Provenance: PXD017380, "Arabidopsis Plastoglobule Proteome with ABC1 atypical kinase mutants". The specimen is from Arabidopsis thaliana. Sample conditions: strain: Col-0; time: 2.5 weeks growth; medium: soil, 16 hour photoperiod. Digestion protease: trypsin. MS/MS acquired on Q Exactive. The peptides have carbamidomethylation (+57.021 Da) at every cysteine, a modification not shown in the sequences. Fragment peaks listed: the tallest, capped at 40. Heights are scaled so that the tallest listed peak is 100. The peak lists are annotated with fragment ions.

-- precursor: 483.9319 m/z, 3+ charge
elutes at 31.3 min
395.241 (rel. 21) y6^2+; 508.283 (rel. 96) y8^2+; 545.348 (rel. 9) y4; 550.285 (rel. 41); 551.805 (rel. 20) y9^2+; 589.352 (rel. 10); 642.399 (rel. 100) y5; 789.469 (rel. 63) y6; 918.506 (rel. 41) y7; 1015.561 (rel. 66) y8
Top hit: FVTSPEFPLKER (confidence 99%)
Modifications: none
Precursor error: +5.2 ppm
Matched intensity: 89%
Backbone bonds with an ion: 6 of 11
Precursor neutral mass: 1448.774 Da
Order taken from the database: F1-T3, L9-R12